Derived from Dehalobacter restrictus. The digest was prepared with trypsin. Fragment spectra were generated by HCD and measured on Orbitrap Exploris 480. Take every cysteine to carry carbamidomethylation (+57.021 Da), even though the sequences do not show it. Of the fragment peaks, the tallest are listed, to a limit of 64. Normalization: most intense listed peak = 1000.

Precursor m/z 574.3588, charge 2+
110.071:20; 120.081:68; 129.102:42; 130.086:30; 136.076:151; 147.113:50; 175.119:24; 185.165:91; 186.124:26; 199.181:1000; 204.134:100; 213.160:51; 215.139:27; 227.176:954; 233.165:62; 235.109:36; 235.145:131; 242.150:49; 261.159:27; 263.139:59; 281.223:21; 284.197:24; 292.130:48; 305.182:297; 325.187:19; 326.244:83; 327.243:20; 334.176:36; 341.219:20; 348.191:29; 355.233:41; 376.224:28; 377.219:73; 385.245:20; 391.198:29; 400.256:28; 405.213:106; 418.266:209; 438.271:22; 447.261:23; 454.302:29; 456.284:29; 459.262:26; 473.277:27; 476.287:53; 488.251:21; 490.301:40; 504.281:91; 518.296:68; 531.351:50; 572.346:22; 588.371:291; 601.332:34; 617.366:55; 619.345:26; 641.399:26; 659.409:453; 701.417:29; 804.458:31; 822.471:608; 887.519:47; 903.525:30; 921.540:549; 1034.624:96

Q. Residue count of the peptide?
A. 11 residues in total.

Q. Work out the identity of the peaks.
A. y1 = 147.113, y2 = 204.134, y3 = 305.182, y4 = 418.266, y5 = 531.351, y6 = 588.371, y7 = 659.409, y8 = 822.471, y9 = 921.540, y10 = 1034.624, b2 = 227.176, b3 = 326.244, b6 = 617.366, y1-H2O = 129.102, y1-NH3 = 130.086, y2-H2O = 186.124, y4-H2O = 400.256, y7-H2O = 641.399, y8-H2O = 804.458, y9-H2O = 903.525, a2 = 199.181, int. LV-CO = 185.165, int. LV = 213.160, int. LT = 215.139, int. YA = 235.109, int. VY-CO = 235.145, int. AGL = 242.150, int. VY = 263.139, int. GLL = 284.197, int. YAG = 292.130, int. VYA = 334.176, int. AGLL = 355.233, int. LVY = 376.224, int. GLLT = 385.245, int. VYAG = 391.198, int. YAGL = 405.213, int. LVYA = 447.261, immonium Y = 136.076

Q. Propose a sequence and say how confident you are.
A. ILVYAGLLTGK
Chance of being right: 99%

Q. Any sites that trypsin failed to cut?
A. None were missed.

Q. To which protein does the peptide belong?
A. 2-oxoacid:ferredoxin oxidoreductase subunit gamma (GQ588_09195, A0A857DKZ2), residues 23 to 33.